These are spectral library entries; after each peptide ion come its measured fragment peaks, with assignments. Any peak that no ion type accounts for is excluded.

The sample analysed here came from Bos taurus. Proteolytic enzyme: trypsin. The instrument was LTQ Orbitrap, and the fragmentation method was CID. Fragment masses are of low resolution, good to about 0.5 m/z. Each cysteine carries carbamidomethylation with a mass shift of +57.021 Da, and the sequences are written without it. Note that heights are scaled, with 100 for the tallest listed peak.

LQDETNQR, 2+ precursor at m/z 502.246
175.05 [3] [y1+] 242.09 [8] [b2+] 357.33 [4] [b3+] 417.41 [10] [y3+] 458.19 [16] [a4+]
518.27 [13] [y4+] 647.37 [4] [y5+] 744.34 [4] [y6-H2O+] 762.35 [100] [y6+] 763.51 [33] [y6+ 13C]
Conf.: 99%

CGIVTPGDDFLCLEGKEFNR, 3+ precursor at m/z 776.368
331.26 [20] [b3+] 430.19 [4] [b4+] 513.39 [3] [b5-H2O+] 514.21 [1] [b5-H2O+ 13C] 531.21 [3] [b5+]
899.40 [100] [y15++] 949.84 [66] [y16++] 990.47 [9] [y17-NH3++ or y17-H2O++] 999.02 [47] [y17++] 1055.91 [10] [y18++]
Conf.: 99%

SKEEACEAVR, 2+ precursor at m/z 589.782
216.19 [14] [b2+] 345.28 [12] [b3+ or y3+] 457.22 [15] [b4-NH3+] 474.35 [42] [y4+ or b4+] 634.30 [43] [y5+]
705.49 [95] [y6+] 834.35 [71] [y7+ or b7+] 963.66 [100] [y8+] 964.74 [48] [y8+ 13C]
Conf.: 99%